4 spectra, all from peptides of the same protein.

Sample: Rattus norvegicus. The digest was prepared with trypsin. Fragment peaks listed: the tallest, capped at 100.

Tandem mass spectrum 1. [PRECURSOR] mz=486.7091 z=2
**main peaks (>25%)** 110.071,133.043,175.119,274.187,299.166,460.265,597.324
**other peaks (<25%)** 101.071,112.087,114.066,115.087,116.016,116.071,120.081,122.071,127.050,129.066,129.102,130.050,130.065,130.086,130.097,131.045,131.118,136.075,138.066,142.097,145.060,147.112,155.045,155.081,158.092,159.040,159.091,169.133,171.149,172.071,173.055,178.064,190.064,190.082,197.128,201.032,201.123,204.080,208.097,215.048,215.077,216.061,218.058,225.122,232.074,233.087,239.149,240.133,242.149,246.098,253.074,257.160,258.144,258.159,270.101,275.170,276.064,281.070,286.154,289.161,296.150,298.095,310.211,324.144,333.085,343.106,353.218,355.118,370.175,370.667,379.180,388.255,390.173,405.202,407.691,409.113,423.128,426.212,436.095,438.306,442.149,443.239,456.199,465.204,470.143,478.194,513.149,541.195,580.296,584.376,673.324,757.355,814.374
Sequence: [Carbamyl]-DGC[Carbamidomethyl]HWVR
Chance of being right: 90%
Ions assigned:
110.071: Imm-H
112.087: Imm-R-NH3
131.045: a1+
133.043: Imm-C(cam)
158.092: y1-NH3+
159.040: b1+
159.091: Imm-W
175.119: y1+
190.064: int(GC[Carbamidomethyl]-CO)
216.061: b2+
218.058: int(GC[Carbamidomethyl])
257.160: y2-NH3+
258.159: int(WV-CO)
270.101: int(C[Carbamidomethyl]H-CO)
274.187: y2+
286.154: int(WV)
296.150: int(HW-CO)
298.095: int(C[Carbamidomethyl]H)
299.166: y4++
324.144: int(HW)
355.118: int(GC[Carbamidomethyl]H)
370.667: y5-NH3++
379.180: y5++
407.691: y6++
443.239: y3-NH3+
460.265: y3+
478.194: precursor-NH3++
513.149: b4+
541.195: int(GC[Carbamidomethyl]HW)
580.296: y4-NH3+
597.324: y4+
757.355: y5+
814.374: y6+

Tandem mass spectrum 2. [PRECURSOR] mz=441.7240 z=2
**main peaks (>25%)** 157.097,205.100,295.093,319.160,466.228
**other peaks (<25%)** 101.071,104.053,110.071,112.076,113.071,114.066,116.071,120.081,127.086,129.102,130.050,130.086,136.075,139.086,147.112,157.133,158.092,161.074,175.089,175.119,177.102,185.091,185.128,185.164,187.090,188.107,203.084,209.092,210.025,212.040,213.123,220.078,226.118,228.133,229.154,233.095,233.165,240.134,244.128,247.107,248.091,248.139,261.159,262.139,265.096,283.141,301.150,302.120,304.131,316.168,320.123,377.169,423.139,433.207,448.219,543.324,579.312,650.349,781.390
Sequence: TMAIFGDK
Chance of being right: 99%
Ions assigned:
104.053: Imm-M
120.081: Imm-F
129.102: y1-H2O+
130.086: y1-NH3+
147.112: y1+
157.133: int(AI-CO)
175.089: int(MA-CO)
185.128: int(AI)
203.084: int(MA)
205.100: a2+
233.095: b2+
233.165: int(IF-CO)
244.128: y2-H2O+
261.159: int(IF)
262.139: y2+
301.150: y3-H2O+
304.131: b3+
316.168: int(MAI)
319.160: y3+
320.123: int(FGD)
433.207: precursor-NH3++
448.219: y4-H2O+
466.228: y4+
579.312: y5+
650.349: y6+
781.390: y7+

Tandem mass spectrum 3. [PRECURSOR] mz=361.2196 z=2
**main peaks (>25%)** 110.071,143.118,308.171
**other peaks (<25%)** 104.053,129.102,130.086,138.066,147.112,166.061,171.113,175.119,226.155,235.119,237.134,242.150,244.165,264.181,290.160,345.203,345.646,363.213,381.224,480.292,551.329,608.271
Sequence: GIAVHPK
Chance of being right: 99%
Ions assigned:
110.071: Imm-H
129.102: y1-H2O+
130.086: y1-NH3+
143.118: a2+
147.112: y1+
171.113: b2+
226.155: y2-H2O+
235.119: int(HP)
237.134: int(VH)
242.150: b3+
244.165: y2+
308.171: int(AVH)
363.213: y3-H2O+
381.224: y3+
480.292: y4+
551.329: y5+

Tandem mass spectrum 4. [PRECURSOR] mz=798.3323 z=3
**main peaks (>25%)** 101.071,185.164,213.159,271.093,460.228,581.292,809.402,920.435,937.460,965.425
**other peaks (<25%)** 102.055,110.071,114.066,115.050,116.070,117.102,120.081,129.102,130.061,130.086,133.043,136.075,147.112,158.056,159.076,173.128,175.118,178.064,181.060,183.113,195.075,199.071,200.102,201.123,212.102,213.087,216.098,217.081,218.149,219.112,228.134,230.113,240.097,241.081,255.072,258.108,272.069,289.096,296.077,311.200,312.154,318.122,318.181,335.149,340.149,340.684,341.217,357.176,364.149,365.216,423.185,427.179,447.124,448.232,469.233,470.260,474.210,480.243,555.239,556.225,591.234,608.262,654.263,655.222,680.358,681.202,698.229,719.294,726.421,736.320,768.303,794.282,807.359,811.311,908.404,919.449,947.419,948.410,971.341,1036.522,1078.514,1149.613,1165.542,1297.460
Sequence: [Carbamyl]-NGGC[Carbamidomethyl]EHIC[Carbamidomethyl]QESLGTAQC[Carbamidomethyl]LC[Carbamidomethyl]R
Chance of being right: 85%
Ions assigned:
101.071: Imm-Q
102.055: Imm-E
110.071: Imm-H
130.061: a1+
133.043: Imm-C(cam)
158.056: b1+
175.118: y1+
212.102: int(GTA-H2O)
230.113: int(GTA)
255.072: b3-NH3+
318.122: y2-NH3+
335.149: y2+
448.232: y3+
474.210: y8-H2O++
591.234: y4-NH3+
608.262: y4+
681.202: b6-NH3+
698.229: b6+
719.294: y5-NH3+
736.320: y5+
794.282: b7-NH3+
807.359: y6+
811.311: b7+
908.404: y7+
947.419: y8-H2O+
965.425: y8+
971.341: b8+
1078.514: y9+
1165.542: y10+
1297.460: b11-H2O+

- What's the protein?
  Pro-epidermal growth factor (Egf, P07522).

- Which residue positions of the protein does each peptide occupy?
  TMAIFGDK (252-259), GIAVHPK (604-610), NGGCEHICQESLGTAQCLCR (751-770), DGCHWVR (967-973).

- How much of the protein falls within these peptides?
  Of the 1133 residues in the protein, the peptides cover 42, or 4%.